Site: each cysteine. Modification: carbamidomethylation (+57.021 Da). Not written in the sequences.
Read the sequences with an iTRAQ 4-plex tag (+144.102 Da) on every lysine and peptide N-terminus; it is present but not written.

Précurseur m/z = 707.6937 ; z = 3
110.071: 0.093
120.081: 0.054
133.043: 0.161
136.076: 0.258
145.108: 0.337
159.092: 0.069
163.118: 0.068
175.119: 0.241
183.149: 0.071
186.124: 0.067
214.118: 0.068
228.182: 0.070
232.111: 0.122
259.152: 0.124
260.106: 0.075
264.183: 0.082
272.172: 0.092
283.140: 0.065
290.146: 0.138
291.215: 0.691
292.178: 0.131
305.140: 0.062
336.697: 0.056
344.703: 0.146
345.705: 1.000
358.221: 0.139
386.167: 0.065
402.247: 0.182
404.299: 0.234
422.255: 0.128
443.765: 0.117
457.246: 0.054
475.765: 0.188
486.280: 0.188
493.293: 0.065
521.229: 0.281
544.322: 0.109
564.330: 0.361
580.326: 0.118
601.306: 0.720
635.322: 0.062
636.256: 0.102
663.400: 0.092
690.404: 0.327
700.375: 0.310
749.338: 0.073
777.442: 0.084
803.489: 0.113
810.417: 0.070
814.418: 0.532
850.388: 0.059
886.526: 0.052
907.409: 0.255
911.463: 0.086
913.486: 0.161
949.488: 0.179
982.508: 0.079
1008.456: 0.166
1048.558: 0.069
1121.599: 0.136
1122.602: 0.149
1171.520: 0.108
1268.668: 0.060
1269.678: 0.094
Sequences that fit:
1. NVQDVNVCVGDNVCIK [99%]
Theoretical neutral mass: 2120.0598 Da | Precursor error: -0.2 ppm | Bond coverage: 14 of 15 | Measured neutral mass: 2120.059 Da
Identified fragments:
* 133.043 = imm(C(cam))
* 145.108 = tag ion
* 259.152 = b1
* 291.215 = y1
* 358.221 = b2
* 386.167 = int VGDN
* 404.299 = y2
* 486.280 = b3
* 564.330 = y3
* 601.306 = b4
* 663.400 = y4
* 700.375 = b5
* 777.442 = y5
* 814.418 = b6
* 913.486 = b7
* 949.488 = y7
* 1048.558 = y8

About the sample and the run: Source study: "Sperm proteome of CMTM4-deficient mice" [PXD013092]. The sample is from Mus musculus. Digestion of the proteins employed trypsin. Acquisition instrument: Q Exactive.